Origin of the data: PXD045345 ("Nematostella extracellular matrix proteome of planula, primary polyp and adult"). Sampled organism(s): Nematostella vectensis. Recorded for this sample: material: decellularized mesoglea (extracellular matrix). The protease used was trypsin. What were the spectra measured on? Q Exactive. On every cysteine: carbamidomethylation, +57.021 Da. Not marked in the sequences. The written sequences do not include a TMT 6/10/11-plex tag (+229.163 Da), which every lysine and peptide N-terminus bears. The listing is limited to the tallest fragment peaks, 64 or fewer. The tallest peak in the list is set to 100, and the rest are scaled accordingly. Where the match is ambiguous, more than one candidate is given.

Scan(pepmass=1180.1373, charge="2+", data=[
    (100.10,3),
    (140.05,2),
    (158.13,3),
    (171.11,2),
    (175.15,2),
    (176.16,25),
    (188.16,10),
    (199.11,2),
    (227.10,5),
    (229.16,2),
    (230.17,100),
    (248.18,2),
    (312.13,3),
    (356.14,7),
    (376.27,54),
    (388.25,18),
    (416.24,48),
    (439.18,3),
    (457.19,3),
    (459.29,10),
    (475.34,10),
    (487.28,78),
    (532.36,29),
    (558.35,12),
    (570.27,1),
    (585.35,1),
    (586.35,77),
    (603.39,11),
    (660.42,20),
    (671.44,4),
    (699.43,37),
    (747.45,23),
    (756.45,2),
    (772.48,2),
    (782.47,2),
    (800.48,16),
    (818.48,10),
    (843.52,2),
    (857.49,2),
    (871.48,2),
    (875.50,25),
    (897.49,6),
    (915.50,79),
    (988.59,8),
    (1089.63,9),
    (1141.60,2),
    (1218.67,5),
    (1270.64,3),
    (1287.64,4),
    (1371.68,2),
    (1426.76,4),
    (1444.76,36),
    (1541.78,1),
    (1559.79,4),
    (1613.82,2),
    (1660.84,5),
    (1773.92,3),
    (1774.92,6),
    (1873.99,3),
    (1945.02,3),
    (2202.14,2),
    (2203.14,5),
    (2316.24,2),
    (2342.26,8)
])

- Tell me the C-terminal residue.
  Residue: lysine (K).

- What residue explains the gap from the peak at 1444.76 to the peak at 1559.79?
  The residue mass of aspartate (D) is 115.03, which matches the gap of 115.03.

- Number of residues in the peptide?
  It has 19 residues.

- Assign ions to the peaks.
  376.27 y(1) +K
475.34 y(2) +V
532.36 y(3) +G
603.39 y(4) +A
660.42 y(5) +G
747.45 y(6) +S
818.48 y(7) +A
875.50 y(8) +G
988.59 y(9) +L
1089.63 y(10) +T
1218.67 y(11) +E
1444.76 y(13) +PE
1559.79 y(14) +D
1660.84 y(15) +T
1773.92 y(16) +L
416.24 b(1) +W
487.28 b(2) +A
586.35 b(3) +V
699.43 b(4) +L
800.48 b(5) +T
915.50 b(6) +D
1141.60 b(8) +PE
1270.64 b(9) +E
1371.68 b(10) +T
1541.78 b(12) +LG
857.49 y(8)-H2O
1426.76 y(13)-H2O
782.47 b(5)-H2O
897.49 b(6)-H2O
388.25 a(1)
459.29 a(2)
558.35 a(3)
671.44 a(4)
772.48 a(5)
171.11 internal AV
199.11 internal PE-CO
227.10 internal PE
356.14 internal PEE
457.19 internal PEET
570.27 internal PEETL
230.17 cleaved tag
1774.92 y(16) 13C

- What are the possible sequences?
  1) WAVLTDPEETLGASGAGVK	secure, 99%

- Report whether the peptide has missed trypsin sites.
  Zero missed sites.